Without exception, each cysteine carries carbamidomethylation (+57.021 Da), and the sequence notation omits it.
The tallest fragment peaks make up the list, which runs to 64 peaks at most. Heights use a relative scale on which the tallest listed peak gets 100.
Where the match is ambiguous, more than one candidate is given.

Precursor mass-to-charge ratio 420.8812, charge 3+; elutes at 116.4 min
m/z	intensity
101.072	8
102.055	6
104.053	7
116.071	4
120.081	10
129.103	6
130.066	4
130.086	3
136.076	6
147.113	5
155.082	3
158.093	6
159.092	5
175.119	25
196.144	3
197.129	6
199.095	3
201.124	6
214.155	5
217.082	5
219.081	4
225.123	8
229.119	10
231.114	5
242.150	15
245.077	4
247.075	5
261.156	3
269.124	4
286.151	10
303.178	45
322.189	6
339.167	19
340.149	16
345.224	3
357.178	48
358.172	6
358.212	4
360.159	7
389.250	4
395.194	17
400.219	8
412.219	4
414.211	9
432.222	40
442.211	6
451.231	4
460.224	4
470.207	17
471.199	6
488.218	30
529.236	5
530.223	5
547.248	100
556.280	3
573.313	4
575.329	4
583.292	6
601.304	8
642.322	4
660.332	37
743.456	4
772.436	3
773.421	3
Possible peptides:
* QLDMILDEQR | secure, 99%
PTMs: none
Elemental formula: C52H89N15O19S
From protein: Protein ERGIC-53 (LMAN1, P49257)
Protein's organism: Homo sapiens
Fragment assignments:
101.072 a1
102.055 immonium E
104.053 immonium M
158.093 y1-NH3
175.119 y1
201.124 int. LD-CO
214.155 a2
217.082 int. DE-CO
219.081 int. DM-CO
225.123 b2-NH3
229.119 int. LD
242.150 b2
245.077 int. DE
247.075 int. DM
286.151 y2-NH3
303.178 y2
339.167 b3-H2O
340.149 b3-NH3
357.178 b3
360.159 int. LDM
414.211 y3-H2O
432.222 y3
460.224 a4
470.207 b4-H2O
488.218 b4
529.236 y4-H2O
530.223 y4-NH3
547.248 y4
583.292 b5-H2O
601.304 b5
642.322 y5-H2O
660.332 y5
773.421 y6

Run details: Origin (species): Homo sapiens. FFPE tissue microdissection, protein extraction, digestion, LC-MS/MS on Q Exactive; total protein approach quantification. Experimental condition: material: colorectal tissue, microdissected cells (FFPE); clinical group: adenoma. The protease used was trypsin. The method of fragmentation was HCD.